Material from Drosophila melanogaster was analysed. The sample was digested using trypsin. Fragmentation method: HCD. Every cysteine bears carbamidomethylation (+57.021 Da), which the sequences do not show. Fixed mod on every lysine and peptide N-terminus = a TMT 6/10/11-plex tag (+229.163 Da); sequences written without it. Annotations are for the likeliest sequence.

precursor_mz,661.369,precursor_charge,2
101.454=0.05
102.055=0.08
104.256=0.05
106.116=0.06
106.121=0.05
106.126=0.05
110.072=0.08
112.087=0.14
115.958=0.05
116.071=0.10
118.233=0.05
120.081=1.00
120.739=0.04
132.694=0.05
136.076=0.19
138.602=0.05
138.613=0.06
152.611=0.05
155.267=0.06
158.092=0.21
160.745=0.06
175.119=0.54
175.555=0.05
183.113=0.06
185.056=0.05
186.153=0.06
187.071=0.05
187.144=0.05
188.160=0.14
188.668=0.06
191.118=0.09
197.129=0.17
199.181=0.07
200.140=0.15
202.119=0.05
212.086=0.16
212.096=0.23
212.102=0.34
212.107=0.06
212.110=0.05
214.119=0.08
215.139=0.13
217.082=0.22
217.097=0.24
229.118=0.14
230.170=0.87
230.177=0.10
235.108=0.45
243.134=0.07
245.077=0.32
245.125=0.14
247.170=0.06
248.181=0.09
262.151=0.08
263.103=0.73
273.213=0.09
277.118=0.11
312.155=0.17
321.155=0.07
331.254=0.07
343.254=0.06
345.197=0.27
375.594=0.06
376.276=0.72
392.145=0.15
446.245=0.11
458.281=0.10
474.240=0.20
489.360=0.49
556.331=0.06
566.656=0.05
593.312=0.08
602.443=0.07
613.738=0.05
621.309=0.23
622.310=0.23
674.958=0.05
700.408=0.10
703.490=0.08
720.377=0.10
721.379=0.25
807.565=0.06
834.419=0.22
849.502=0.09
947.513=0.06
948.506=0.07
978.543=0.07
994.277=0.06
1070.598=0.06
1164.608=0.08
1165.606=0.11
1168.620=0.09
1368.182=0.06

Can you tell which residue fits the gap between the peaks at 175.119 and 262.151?
Observed difference: 87.032. Matching residue: serine (S). Residue mass: 87.032.

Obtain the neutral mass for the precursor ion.
1320.723 Da, from (m/z − 1.00728) × 2.

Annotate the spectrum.
ion	m/z
y1+	175.119
y2+	262.151
b1+	345.197
b2+	474.240
b3+	621.309
b4+	720.377
b5+	834.419
y1-NH3+	158.092
y2-NH3+	245.125
a2+	446.245
a3+	593.312
imm. E	102.055
imm. R-NH3	112.087
imm. F	120.081
intact tag	230.170

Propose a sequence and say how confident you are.
DEFVNLISR
Match confidence: 99%

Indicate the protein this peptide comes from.
Uncharacterized protein, isoform B (BEST:LD19244, Q9VID9), residues 208 to 216 (not unique: other genes encoding it, 2).

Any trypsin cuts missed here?
No.

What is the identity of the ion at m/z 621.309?
m/z 621.309, ion b3+, the first 3 residues (DEF), charge 1+.

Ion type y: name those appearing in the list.
y1 and y2.